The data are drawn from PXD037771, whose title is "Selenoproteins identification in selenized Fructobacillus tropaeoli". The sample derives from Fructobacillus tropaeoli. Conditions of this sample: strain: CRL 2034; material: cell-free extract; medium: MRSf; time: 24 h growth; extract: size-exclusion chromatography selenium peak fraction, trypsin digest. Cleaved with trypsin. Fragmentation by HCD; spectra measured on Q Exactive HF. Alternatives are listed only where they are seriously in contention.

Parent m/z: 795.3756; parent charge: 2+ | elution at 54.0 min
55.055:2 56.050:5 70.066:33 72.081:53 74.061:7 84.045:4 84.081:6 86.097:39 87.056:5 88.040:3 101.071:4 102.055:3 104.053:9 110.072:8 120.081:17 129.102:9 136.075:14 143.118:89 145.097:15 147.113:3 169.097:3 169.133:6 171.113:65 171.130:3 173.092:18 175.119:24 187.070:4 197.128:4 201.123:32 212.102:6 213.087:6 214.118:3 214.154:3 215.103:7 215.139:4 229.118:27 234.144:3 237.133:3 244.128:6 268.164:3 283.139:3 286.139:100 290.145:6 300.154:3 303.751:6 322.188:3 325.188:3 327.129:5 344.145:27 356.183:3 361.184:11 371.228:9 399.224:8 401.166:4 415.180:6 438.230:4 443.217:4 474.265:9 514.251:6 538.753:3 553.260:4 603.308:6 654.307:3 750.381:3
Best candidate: AVDLDPDNFELADR (firm, 99%)
Modified residues: none
Chemical formula: C68H104N18O26
Theoretical neutral mass: 1588.7369 Da
Mass error: -0.2 ppm
Bond coverage: 10 of 13
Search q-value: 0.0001
Neutral mass: 1588.737 Da
Order taken from the database: A1-V2, P6-N8
Assignments: 175.12 [y1], 290.15 [y2], 361.18 [y3], 474.27 [y4], 603.31 [y5], 750.38 [y6], 538.75 [y9^2], 171.11 [b2], 286.14 [b3], 399.22 [b4], 514.25 [b5], 143.12 [a2], 371.23 [a4], 187.07 [int(AD)], 201.12 [int(DL-CO)], 213.09 [int(DP)], 215.10 [int(VD)], 229.12 [int(DL)], 300.15 [int(LAD)], 327.13 [int(PDN)], 344.15 [int(DLD)], 443.22 [int(VDLD)], 70.07 [immonium P], 72.08 [immonium V], 84.05 [immonium E-H2O], 86.10 [immonium L/I], 87.06 [immonium N], 88.04 [immonium D], 102.06 [immonium E], 120.08 [immonium F]